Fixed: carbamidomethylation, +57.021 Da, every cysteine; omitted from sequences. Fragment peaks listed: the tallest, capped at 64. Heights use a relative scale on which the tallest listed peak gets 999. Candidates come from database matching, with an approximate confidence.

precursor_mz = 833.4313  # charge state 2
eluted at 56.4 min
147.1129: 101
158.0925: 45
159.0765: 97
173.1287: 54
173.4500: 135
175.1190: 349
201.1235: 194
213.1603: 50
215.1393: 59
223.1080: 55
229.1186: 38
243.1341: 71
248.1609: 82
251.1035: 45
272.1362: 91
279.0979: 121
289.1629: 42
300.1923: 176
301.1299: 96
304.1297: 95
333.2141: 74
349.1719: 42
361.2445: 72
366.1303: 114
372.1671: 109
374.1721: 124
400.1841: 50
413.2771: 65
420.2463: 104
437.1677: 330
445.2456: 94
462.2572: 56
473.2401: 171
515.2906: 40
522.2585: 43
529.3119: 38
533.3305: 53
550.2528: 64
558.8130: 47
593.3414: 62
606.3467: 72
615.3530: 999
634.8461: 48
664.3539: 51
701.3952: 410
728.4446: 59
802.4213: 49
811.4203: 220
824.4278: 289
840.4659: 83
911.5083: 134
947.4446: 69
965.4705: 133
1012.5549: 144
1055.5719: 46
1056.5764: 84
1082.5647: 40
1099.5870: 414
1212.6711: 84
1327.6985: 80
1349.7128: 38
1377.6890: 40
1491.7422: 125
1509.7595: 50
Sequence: ASYDISTARPTTINR
Match confidence: 99%
Other possibilities: none in contention
Formula: C70H116N22O25; Calculated monoisotopic mass: 1664.8482 Da; Matched intensity: 68%; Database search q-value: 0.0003; Source protein: S-methyl-5-thioribose-1-phosphate isomerase (mtnA, D5RDB1); Protein positions: 92-106; Protein's organism: Fusobacterium nucleatum; Measured neutral mass: 1664.848 Da
Peak identities:
* 158.0925 = y1-17
* 159.0765 = b2
* 173.1287 = internal IS-28
* 175.1190 = y1
* 201.1235 = internal IS
* 215.1393 = internal TI
* 223.1080 = internal SY-28
* 229.1186 = internal DI
* 251.1035 = internal SY
* 272.1362 = y2-17
* 279.0979 = internal YD
* 289.1629 = y2
* 304.1297 = b3-18
* 366.1303 = internal SYD
* 420.2463 = y7-18^2+
* 437.1677 = b4
* 515.2906 = y9^2+
* 522.2585 = a5
* 550.2528 = b5
* 558.8130 = y10^2+
* 606.3467 = y11-18^2+
* 615.3530 = y11^2+
* 664.3539 = y12-17^2+
* 701.3952 = y6
* 824.4278 = precursor-18^2+
* 840.4659 = y7-17
* 911.5083 = y8-17
* 965.4705 = b9
* 1012.5549 = y9-17
* 1099.5870 = y10-17
* 1212.6711 = y11-17
* 1327.6985 = y12-17
* 1349.7128 = a13
* 1377.6890 = b13
* 1491.7422 = b14

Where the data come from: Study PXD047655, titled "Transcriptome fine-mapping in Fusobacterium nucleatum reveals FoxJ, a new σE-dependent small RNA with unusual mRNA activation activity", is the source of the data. The sample comes from Fusobacterium nucleatum subsp. nucleatum ATCC 23726. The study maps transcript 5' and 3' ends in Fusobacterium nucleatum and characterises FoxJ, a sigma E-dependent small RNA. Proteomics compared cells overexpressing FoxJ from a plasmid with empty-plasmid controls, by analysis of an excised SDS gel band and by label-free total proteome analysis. Sample details: strain: ATCC 23726; material: cells; genome: NZ_CP028109.1. The digest was prepared with trypsin. Run on Orbitrap Fusion, fragmented with HCD.